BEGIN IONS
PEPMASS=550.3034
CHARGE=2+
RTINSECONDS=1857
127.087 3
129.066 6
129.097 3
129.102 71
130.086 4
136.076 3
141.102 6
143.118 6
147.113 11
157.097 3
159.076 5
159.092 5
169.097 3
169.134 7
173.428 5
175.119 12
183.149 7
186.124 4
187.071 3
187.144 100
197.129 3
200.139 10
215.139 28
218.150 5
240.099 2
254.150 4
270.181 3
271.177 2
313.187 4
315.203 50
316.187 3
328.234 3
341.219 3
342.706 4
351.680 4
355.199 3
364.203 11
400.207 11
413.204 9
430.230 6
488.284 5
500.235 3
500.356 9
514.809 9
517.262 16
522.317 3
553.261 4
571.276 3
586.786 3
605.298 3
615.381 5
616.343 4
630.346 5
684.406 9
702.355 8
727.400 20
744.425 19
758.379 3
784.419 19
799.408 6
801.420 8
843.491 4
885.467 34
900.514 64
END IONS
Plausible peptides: {"TLTGPISDPAK": "99%"}
Mods: none
Monoisotopic mass: 1098.5921 Da
Mass error: +0.1 ppm
Intensity explained: 61%
Bond coverage: 9 of 10
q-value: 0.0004
Measured neutral mass: 1098.592 Da
Peak labels: 187.144 is a2+, 129.102 is y1-H2O+, 315.203 is y3+, 885.467 is y9+, 215.139 is b2+, 727.400 is y7+, 784.419 is y8+, 517.262 is y5+, 364.203 is y7++, 147.113 is y1+, 200.139 is y2-H2O+, 413.204 is y4-NH3+, 141.102 is internal PA-CO, 430.230 is y4+, 218.150 is y2+, 630.346 is y6+, 159.076 is internal TG, 130.086 is y1-NH3+, 197.129 is b2-H2O+, 500.235 is y5-NH3+, 355.199 is b4-H2O+, 169.097 is internal PA, 316.187 is b3+

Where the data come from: Proteins were cut into peptides with trypsin. The measurements used Orbitrap Fusion as the mass spectrometer and HCD for fragmentation.